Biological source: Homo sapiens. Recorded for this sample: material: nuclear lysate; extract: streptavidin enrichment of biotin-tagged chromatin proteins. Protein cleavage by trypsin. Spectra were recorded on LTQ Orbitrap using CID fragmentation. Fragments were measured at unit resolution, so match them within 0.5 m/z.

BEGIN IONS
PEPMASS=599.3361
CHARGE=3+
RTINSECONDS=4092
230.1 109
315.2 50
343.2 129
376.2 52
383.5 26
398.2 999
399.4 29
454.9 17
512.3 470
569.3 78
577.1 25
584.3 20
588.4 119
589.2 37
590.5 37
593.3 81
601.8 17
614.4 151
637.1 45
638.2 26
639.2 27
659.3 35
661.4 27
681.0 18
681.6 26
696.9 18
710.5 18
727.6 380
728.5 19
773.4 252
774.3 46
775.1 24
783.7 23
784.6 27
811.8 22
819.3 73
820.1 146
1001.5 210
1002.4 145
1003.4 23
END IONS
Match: [TMT6plex]-IPEGLFDPSNVK[TMT6plex], carrying a sodium ion in place of a proton (+21.982 Da) at an undetermined site
Est. probability: 0.40
Measured neutral mass: 1794.986 Da
Fragment matches: a1 = 315.2, b1 = 343.2, y1 = 376.2, b7²⁺ = 512.3, b3 = 569.3, prec-H2O³⁺ = 593.3, y9²⁺ = 614.4, y4-NH3 = 659.3, b10²⁺ = 661.4, y11²⁺ = 727.6, y5 = 773.4, y5 13C = 774.3